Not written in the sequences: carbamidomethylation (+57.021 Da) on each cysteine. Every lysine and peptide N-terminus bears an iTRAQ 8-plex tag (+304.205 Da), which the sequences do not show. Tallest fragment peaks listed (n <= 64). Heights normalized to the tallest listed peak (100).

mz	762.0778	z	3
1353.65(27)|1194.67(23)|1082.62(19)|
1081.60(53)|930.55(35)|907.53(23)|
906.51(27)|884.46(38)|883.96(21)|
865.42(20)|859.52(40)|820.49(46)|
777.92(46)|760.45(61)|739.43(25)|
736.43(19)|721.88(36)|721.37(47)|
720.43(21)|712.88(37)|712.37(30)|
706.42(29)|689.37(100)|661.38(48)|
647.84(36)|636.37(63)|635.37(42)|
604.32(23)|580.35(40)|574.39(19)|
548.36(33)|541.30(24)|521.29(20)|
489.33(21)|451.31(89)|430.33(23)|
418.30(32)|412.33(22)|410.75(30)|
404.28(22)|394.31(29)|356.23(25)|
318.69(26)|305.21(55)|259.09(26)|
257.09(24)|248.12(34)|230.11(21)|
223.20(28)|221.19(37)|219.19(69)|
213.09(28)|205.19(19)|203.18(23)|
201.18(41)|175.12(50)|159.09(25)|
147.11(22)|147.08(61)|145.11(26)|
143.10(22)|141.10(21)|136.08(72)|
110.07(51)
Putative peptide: LAM[Oxidation]LAFGGIATQTALGEATQ (confidence 90%)
Mods: oxidation on M3; Monoisotopic mass: 2283.2087 Da; Precursor error: +1.2 ppm; Cleavage: one end was not made by the enzyme
Matched peaks:
636.37: b3
147.08: y1
305.21: tag ion
1081.60: b8
820.49: b5
248.12: y2
418.30: b1
1194.67: b9
489.33: b2
230.11: y2-H2O

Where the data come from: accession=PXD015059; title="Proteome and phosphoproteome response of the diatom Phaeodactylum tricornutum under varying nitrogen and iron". Source organism: Phaeodactylum tricornutum. The sample: material: cells. Protein digestion was performed with trypsin. Mass spectrometer: LTQ Orbitrap Velos.